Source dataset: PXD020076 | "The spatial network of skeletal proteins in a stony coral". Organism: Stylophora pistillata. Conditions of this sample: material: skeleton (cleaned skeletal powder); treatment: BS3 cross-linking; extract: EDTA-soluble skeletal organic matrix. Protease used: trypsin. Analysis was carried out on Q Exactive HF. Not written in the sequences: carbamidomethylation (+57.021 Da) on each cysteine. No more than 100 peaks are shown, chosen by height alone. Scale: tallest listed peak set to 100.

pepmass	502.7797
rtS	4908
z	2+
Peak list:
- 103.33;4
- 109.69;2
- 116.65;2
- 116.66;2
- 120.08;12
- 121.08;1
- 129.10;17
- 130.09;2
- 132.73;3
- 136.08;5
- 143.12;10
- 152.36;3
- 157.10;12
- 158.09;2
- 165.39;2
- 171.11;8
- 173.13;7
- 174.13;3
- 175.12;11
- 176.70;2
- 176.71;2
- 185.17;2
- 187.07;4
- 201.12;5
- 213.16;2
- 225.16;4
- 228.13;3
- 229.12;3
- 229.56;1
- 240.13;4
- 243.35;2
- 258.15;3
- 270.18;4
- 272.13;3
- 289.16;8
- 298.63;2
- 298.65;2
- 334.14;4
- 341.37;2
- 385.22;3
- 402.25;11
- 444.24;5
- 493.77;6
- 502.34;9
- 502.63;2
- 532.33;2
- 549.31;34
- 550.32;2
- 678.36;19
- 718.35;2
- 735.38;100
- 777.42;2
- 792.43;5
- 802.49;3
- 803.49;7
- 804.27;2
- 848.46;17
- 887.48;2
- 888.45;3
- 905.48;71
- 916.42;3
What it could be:
* VGLGEFLNR (0.99)
Precursor mass error: -0.2 ppm
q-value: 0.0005
From protein: Uncharacterized protein (AWC38_SpisGene3395, A0A2B4STM0)
Residues: 77-85
Protein's organism: Stylophora pistillata
Residues the ladder does not order: none
Fragment assignments: y6 735.38; y8 905.48; y4 549.31; y5 678.36; y7 848.46; a2 129.10; b2 157.10; immonium F 120.08; y3 402.25; y1 175.12; internal GL-CO 143.12; internal GL 171.11; y2 289.16; precursor-H2O 2+ 493.77; y8-H2O 2+ 444.24; internal GEF 334.14; b3 270.18; internal GE 187.07; internal LN 228.13; y3-NH3 385.22; y2-NH3 272.13; y8-NH3 888.45; y1-NH3 158.09; y8-H2O 887.48; y4 M+1 550.32; y6-NH3 718.35; immonium F M+1 121.08